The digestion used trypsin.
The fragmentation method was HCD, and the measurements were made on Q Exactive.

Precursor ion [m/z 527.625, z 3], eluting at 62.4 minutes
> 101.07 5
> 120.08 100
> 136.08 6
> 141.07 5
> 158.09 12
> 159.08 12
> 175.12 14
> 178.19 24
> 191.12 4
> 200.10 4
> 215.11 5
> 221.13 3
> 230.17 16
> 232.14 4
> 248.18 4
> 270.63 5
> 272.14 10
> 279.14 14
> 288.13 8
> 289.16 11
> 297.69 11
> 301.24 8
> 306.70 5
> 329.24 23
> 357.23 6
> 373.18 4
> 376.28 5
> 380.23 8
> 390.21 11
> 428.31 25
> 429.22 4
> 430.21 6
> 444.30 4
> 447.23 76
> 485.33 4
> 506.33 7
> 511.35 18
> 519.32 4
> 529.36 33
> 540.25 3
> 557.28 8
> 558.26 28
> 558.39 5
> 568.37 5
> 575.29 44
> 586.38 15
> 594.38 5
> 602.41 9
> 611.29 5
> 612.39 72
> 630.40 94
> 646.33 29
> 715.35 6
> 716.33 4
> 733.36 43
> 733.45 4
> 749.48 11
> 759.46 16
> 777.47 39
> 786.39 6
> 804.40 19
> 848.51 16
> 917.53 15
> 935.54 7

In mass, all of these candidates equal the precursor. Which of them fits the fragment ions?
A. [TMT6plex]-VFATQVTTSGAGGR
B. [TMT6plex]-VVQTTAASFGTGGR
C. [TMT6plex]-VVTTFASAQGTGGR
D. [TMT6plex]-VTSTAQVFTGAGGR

Candidate C: [TMT6plex]-VVTTFASAQGTGGR. Ion types: b and y; matched: 4 for A, 7 for B, 16 for C and 4 for D.

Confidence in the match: almost certain, 99%
Peak labels: {"y1": 175.12, "y2": 232.14, "y3": 289.16, "y4": 390.21, "y5": 447.23, "y6": 575.29, "y7": 646.33, "y8": 733.36, "y9": 804.40, "b1": 329.24, "b2": 428.31, "b3": 529.36, "b4": 630.40, "b5": 777.47, "b6": 848.51, "b7": 935.54, "y1-NH3": 158.09, "y2-NH3": 215.11, "y3-NH3": 272.14, "y4-NH3": 373.18, "y5-H2O": 429.22, "y5-NH3": 430.21, "y6-H2O": 557.28, "y6-NH3": 558.26, "y6-H2O(2+)": 279.14, "y8-H2O": 715.35, "y8-NH3": 716.33, "y9-H2O": 786.39, "b3-H2O": 511.35, "b4-H2O": 612.39, "b5-H2O": 759.46, "b7-H2O": 917.53, "a1": 301.24, "a4": 602.41, "a5": 749.48, "internal-AS-H2O": 141.07, "internal-AS": 159.08, "internal-AQ": 200.10, "immonium Q": 101.07, "immonium F": 120.08, "whole tag": 230.17}